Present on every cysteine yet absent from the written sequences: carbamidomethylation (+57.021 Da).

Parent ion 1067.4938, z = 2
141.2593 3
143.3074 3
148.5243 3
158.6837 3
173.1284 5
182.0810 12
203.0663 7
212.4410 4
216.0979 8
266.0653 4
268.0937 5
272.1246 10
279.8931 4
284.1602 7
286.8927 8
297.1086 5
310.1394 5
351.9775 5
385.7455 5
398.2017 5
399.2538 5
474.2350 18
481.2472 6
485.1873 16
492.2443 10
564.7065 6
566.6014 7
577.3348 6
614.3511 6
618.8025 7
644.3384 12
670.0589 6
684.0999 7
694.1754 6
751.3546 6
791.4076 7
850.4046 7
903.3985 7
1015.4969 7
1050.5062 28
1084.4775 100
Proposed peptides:
  SIFSGIGSTAEPVSQSTTSDY (very likely)
Theoretical neutral mass: 2132.9750 Da | Explained intensity: 59% | From protein: Protein LYRIC (Mtdh, Q80WJ7) | Location: 341-361 | Taxon: Mus musculus | Neutral mass: 2132.973 Da | Peptide ends: one end was not made by the enzyme | Order taken from the database: S1-G5, I6-E11, P12-T17, T18-S19
Fragment assignments: 1084.4775 (y10), 1050.5062 (b11), 474.2350 (b5-H2O), 485.1873 (y4), 182.0810 (y1), 644.3384 (b7-H2O), 492.2443 (b5), 216.0979 (internal SQ), 284.1602 (internal PVS), 203.0663 (internal SD), 297.1086 (y2), 173.1284 (a2)

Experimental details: Source species: Mus musculus. Experimental condition: material: RNA pull-down eluate from differentiated neuronal cell lysate; extract: desthiobiotinylated RNA affinity purification. Digestion protease: trypsin. Data acquired on Q Exactive HF. Fragment peaks have been charge-reduced to 1+ wherever their charge could be determined.